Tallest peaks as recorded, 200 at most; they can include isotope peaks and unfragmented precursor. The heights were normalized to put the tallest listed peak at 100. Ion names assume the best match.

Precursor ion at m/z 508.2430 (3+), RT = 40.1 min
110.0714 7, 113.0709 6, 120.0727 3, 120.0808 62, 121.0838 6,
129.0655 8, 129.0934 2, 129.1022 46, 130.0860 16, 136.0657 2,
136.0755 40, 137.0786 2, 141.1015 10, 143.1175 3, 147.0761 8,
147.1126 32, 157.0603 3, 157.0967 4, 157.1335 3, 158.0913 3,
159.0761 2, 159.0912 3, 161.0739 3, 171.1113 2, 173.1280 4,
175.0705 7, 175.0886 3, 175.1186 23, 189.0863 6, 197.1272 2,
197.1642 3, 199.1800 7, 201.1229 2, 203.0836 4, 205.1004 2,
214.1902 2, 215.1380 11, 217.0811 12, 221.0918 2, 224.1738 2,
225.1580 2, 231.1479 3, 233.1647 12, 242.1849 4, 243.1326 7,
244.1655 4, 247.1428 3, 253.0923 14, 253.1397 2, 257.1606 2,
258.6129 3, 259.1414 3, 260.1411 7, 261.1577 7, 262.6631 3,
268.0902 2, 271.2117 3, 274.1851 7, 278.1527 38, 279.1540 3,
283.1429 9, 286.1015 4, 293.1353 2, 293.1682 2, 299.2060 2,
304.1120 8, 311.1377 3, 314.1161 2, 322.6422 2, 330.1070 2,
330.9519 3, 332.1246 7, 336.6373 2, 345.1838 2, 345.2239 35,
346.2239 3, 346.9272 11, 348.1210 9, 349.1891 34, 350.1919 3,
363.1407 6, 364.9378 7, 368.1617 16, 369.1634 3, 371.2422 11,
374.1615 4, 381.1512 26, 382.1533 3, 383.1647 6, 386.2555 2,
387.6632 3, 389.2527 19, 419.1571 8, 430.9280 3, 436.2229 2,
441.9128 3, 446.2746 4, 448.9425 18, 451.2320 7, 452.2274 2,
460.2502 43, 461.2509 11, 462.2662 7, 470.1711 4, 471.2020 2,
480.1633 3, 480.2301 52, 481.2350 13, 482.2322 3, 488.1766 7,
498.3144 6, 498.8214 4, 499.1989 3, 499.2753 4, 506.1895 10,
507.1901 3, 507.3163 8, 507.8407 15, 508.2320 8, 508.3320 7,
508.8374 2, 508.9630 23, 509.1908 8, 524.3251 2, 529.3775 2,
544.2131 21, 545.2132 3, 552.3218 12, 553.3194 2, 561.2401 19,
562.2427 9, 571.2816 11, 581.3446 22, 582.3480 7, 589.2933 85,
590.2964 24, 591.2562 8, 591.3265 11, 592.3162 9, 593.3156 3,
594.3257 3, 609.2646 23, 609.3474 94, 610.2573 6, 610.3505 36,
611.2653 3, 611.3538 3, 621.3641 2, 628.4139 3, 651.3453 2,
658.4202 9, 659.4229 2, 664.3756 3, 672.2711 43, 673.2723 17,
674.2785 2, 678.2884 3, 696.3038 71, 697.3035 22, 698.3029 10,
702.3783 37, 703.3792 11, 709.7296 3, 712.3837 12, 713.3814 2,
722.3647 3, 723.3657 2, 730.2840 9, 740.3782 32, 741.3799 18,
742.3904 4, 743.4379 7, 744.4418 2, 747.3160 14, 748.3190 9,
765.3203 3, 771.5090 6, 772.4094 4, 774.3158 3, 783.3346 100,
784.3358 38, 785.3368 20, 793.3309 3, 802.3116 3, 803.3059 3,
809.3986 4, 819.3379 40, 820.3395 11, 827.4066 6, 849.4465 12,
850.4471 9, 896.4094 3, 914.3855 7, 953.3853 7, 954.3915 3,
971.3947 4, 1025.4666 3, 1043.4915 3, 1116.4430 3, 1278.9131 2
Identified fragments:
147.1126,y1
278.1527,y2
349.1891,y3
480.2301,y4
609.2646,y5
696.3038,y6
783.3346,y7
914.3855,y8
971.3947,y9
242.1849,b2
389.2527,b3
552.3218,b4
609.3474,b5
740.3782,b6
827.4066,b7
1043.4915,b9
129.1022,y1-H2O
130.0860,y1-NH3
260.1411,y2-H2O
591.2562,y5-H2O
678.2884,y6-H2O
765.3203,y7-H2O
383.1647,y7-H2O++
953.3853,y9-H2O
1116.4430,y10-H2O
224.1738,b2-H2O
225.1580,b2-NH3
371.2422,b3-H2O
591.3265,b5-H2O
592.3162,b5-NH3
722.3647,b6-H2O
809.3986,b7-H2O
1025.4666,b9-H2O
214.1902,a2
524.3251,a4
581.3446,a5
712.3837,a6
147.0761,int(SS-CO)
157.0603,int(SS-H2O)
175.0705,int(SS)
175.0886,int(MA-CO)
189.0863,int(SE-CO)
203.0836,int(MA)
217.0811,int(SE)
221.0918,int(YG)
233.1647,int(LF-CO)
261.1577,int(LF)
283.1429,int(FY-CO)
286.1015,int(SSE-H2O)
304.1120,int(SSE)
311.1377,int(FY)
314.1161,int(EMA-H2O)
332.1246,int(EMA)
348.1210,int(SEM)
368.1617,int(FYG)
419.1571,int(SEMA)
499.1989,int(FYGM)
120.0808,imm F
136.0755,imm Y
121.0838,imm F isotope
137.0786,imm Y isotope
279.1540,y2 isotope
350.1919,y3 isotope
369.1634,int(FYG) isotope
481.2350,y4 isotope
582.3480,a5 isotope
593.3156,b5-NH3 isotope
610.3505,b5 isotope
611.3538,b5 2nd isotope
697.3035,y6 isotope
698.3029,y6 2nd isotope
713.3814,a6 isotope
723.3657,b6-H2O isotope
741.3799,b6 isotope
784.3358,y7 isotope
785.3368,y7 2nd isotope
954.3915,y9-H2O isotope
Best match: KLFYGMSSEMAMK (prob. 0.99)
Elemental formula: C67H107N15O19S3; Monoisotopic mass: 1521.7030 Da; Bonds covered: 11 of 12; Residues the ladder does not order: K1-L2

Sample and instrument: Source species: Homo sapiens. Frag. method: HCD.